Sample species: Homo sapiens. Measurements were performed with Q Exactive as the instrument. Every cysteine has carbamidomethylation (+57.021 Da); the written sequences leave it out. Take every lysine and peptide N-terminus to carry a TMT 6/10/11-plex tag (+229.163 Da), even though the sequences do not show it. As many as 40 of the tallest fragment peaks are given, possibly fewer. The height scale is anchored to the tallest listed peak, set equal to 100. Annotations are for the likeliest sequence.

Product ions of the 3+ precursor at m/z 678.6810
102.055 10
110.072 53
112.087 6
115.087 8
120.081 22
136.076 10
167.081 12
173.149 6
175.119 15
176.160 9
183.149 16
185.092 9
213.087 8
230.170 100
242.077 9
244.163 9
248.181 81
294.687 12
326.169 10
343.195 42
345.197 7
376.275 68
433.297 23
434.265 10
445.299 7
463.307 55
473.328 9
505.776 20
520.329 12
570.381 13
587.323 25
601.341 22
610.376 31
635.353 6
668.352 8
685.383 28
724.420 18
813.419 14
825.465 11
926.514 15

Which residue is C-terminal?
Lysine, symbol K.

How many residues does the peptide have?
The peptide is 13 residues long.

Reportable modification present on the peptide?
Yes, the following: phosphorylation on S4.

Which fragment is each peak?
y1 +K: 376.275
y2 +S: 463.307
y3 +F: 610.376
y4 +N: 724.420
y5 +T: 825.465
y6 +T: 926.514
b2^2 +TR: 244.163
y2-H2O: 445.299
b4-H3PO4: 685.383
b4-H3PO4^2: 343.195
b7-H3PO4^2: 505.776
int. PLD: 326.169
immonium E: 102.055
immonium R-NH3: 112.087
immonium F: 120.081
whole tag: 230.170

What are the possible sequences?
TRES[+79.9663]PLDTTNFSK
Chance of being right: 0.98
Alternative assignments: nothing close

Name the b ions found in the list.
b2.

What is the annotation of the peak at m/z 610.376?
Identity of m/z 610.376: y3 - the last 3 residues (FSK), charge 1+.

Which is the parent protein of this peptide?
DNA polymerase iota (POLI, Q9UNA4), residues 499 to 511.

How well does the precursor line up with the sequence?
The m/z calculates to 678.6818, so the error is -1.2 ppm.